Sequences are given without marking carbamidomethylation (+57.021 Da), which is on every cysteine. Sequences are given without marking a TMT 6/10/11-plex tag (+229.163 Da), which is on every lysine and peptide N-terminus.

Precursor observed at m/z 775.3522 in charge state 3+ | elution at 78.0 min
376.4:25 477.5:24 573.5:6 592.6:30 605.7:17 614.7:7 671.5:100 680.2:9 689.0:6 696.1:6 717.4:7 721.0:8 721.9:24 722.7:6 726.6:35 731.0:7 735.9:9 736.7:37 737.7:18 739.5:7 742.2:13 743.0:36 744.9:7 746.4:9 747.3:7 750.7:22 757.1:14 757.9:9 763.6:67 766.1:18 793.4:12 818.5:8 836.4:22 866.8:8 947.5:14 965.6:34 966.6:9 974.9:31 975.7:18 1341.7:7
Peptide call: ES(+79.97)SESTNTTIEDEDTK
Conf.: 0.35
Also possible: ESS(+79.97)ESTNTTIEDEDTK, 0.25; ESSESTNT(+79.97)TIEDEDTK, 0.20; ESSES(+79.97)TNTTIEDEDTK, 0.05; something else, 0.15
Species: Mus musculus
Measured neutral mass: 2323.035 Da
Ions assigned (best match): y1 = 376.4, y2 = 477.5, b8 2+ = 573.5, y3 = 592.6, b10-H2O 2+ = 671.5, b10 2+ = 680.2, y10-H2O 2+ = 689.0, b11-H3PO4 2+ = 696.1, b11-H2O 2+ = 735.9, y11-H2O 2+ = 739.5, b4 = 742.2, p-H3PO4 3+ = 743.0, b11 2+ = 744.9, b12-H2O 2+ = 793.4, y5 = 836.4, b13 2+ = 866.8, y6-H2O = 947.5, y6 = 965.6, y6 isotope = 966.6, b15 2+ = 974.9, b10-H2O = 1341.7

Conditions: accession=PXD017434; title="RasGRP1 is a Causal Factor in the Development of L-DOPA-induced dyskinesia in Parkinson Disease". Biological source: Mus musculus. Sample details: material: striatum; treatment: L-DOPA; extract: phosphopeptide enrichment (Fe-NTA). The sample was digested using trypsin. The measurements used Orbitrap Fusion as the mass spectrometer and CID for fragmentation. Fragments were measured at unit resolution, so match them within 0.5 m/z.